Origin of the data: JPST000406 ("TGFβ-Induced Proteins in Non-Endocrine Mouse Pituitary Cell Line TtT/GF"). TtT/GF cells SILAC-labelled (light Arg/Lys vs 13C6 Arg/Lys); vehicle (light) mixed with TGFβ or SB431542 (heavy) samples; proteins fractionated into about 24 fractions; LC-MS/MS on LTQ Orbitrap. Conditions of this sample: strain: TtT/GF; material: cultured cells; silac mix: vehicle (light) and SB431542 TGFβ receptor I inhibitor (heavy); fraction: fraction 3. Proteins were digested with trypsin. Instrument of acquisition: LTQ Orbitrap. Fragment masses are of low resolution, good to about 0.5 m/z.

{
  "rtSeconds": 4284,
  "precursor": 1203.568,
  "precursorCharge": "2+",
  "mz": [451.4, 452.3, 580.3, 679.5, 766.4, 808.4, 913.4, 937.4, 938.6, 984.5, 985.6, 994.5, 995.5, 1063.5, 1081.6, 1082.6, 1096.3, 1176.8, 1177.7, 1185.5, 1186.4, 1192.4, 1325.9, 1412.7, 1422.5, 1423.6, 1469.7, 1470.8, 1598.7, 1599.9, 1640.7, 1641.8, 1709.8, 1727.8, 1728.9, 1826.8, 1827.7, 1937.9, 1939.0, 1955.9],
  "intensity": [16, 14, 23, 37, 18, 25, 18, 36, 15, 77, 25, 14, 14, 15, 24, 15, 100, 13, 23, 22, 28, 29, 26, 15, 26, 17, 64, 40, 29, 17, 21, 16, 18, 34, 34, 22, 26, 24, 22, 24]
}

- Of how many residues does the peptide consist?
  Number of residues: 22.

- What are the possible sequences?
  SQHVQVEEGSEPDAFWEALGGK(+6.02)
Certainty: firm, 98%

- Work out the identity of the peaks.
  y5 = 451.4 | b5 or y6 = 580.3 | b6 = 679.5 | y7 = 766.4 | b7 = 808.4 | y8 = 913.4 | b8 = 937.4 | b8 M+1 = 938.6 | y9 = 984.5 | y9 M+1 = 985.6 | b9 = 994.5 | b10-H2O = 1063.5 | b10 or y10-H2O = 1081.6 | y20²⁺ = 1096.3 | y13 = 1412.7 | b13 = 1422.5 | b13 M+1 = 1423.6 | y14 = 1469.7 | y14 M+1 = 1470.8 | y15 = 1598.7 | b15 = 1640.7 | b15 M+1 = 1641.8 | y16-H2O = 1709.8 | y16 = 1727.8 | y16 M+1 = 1728.9 | y17 or b16 = 1826.8 | y18-NH3 or b17-H2O = 1937.9 | b17 = 1955.9

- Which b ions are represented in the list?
  b6, b7, b8, b9, b13, b15 and b17.